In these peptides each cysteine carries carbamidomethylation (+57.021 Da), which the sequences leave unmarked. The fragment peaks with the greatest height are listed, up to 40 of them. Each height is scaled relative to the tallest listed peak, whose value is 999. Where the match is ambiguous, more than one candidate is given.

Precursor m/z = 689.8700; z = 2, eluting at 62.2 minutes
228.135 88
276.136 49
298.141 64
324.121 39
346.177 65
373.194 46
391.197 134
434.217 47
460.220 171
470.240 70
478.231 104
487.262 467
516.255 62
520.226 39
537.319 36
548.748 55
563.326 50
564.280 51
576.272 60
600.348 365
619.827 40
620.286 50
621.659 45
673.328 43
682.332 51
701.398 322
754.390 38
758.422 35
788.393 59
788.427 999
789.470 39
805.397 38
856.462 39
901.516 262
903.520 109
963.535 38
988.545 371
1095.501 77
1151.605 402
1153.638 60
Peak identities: y4 at 487.26; y5 +L at 600.35; y6 +T at 701.40; y7 +S at 788.43; y8 +I at 901.52; y9 +S at 988.55; y10 +Y at 1151.61; b2 +NI at 228.14; b3 +Y at 391.20; b4 +S at 478.23; y4-NH3 at 470.24; b4-H2O at 460.22
Rank 1: NIYSISTLPSQR
Certainty: very high, 99%
Alternatives: none
Modified residues: none | Calculated mass: 1377.7252 Da | Share of listed intensity explained: 72% | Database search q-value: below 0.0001 | Taxon: Schizosaccharomyces pombe

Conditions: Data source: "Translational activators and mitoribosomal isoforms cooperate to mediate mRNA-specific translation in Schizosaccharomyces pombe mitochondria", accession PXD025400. Organism(s): Schizosaccharomyces pombe 927. Anti-cMyc immunoprecipitation from mitochondria (Mg2+), short SDS-PAGE migration, Coomassie staining, in-gel trypsin digestion; nanoElute C18 Aurora column 100 min gradient, timsTOF Pro PASEF DDA, m/z 100-1700. Experimental condition: material: mitochondria; extract: anti-cMyc immunoprecipitate. The digestion used trypsin. Mass spectrometer: timsTOF Pro.